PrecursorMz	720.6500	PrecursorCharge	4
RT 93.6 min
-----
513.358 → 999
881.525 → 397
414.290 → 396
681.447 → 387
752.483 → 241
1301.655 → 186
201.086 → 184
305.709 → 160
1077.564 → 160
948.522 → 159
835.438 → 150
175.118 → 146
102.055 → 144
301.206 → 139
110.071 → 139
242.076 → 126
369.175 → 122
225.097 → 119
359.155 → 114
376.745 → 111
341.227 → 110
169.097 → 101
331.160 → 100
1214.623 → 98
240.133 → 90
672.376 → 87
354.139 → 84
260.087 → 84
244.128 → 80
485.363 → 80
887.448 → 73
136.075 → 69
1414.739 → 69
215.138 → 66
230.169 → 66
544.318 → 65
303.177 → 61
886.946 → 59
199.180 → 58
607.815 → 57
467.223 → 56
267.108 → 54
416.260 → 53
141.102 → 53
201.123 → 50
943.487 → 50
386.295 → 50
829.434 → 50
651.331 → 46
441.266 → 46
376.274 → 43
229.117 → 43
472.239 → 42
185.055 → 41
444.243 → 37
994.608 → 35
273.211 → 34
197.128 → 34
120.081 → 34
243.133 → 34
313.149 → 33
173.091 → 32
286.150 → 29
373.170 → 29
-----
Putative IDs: {"(tmt)-ALVPAAELLDSGVISHELYQQLQR": "99%"}
PTMs: a TMT 6/10/11-plex tag on the N-terminus
Theoretical neutral mass: 2878.5755 Da
Mass error: -1.6 ppm
Bond coverage: 20 of 23
Taxon: Mus musculus
Observed mass: 2878.571 Da
Residues whose order the peaks leave open: P4-A5, S11-V13
Fragment annotation:
102.055 → imm(E)
110.071 → imm(H)
136.075 → imm(Y)
141.102 → internal PA-CO
169.097 → internal PA
173.091 → internal AE-CO
175.118 → y1
197.128 → internal VP
201.086 → internal AE
201.123 → internal IS
215.138 → internal EL-CO
225.097 → internal SH
229.117 → internal LD
230.169 → tag ion
240.133 → internal PAA
242.076 → internal DSG-H2O
243.133 → internal EL
244.128 → internal SGV
260.087 → internal DSG
267.108 → internal HE
273.211 → a1
286.150 → y2-NH3
301.206 → b1
303.177 → y2
354.139 → internal SHE
359.155 → internal DSGV
369.175 → internal PAAE
373.170 → internal LDSG
386.295 → a2
414.290 → b2
416.260 → y3
467.223 → internal ISHE
485.363 → a3
513.358 → b3
544.318 → y4
607.815 → y9²⁺
651.331 → y10²⁺
672.376 → y5
681.447 → b5
752.483 → b6
829.434 → y14²⁺
835.438 → y6
881.525 → b7
886.946 → y15²⁺
887.448 → y15²⁺ iso1
943.487 → y16²⁺
948.522 → y7
994.608 → b8
1077.564 → y8
1214.623 → y9
1301.655 → y10
1414.739 → y11

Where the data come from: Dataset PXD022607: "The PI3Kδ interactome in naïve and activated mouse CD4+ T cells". This one is from Mus musculus. Conditions of this sample: material: CD4+ T cell blasts; extract: streptavidin affinity purification; mixed: p110δ-AviTag vs control pull-down, unstimulated vs TCR-stimulated. Protein cleavage by trypsin. Spectra were recorded on Q Exactive Plus using HCD fragmentation.